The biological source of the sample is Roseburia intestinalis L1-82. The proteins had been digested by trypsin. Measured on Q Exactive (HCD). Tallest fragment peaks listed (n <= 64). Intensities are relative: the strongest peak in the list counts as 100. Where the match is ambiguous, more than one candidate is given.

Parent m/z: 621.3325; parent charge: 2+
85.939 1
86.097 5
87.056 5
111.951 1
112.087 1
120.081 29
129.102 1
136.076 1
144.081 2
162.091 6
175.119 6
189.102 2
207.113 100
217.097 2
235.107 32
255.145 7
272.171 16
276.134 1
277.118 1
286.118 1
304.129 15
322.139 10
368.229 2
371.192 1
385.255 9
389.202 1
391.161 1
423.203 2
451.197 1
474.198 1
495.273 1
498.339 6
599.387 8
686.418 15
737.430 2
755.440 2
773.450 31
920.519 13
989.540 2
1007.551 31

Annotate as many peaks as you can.
207.113 = a2, 235.107 = b2, 773.450 = y7, 1007.551 = y9, 120.081 = imm F, 272.171 = y2, 304.129 = b3-H2O, 686.418 = y6, 920.519 = y8, 322.139 = b3, 385.255 = y3, 599.387 = y5, 255.145 = y2-NH3, 498.339 = y4, 175.119 = y1, 86.097 = imm L/I, 989.540 = y9-H2O, 217.097 = b2-H2O, 368.229 = y3-NH3, 755.440 = y7-H2O, 495.273 = y9-H2O++, 451.197 = b4-H2O, 112.087 = imm R-NH3, 389.202 = int(SSTI)

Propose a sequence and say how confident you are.
SFSFSSTILPR (0.99)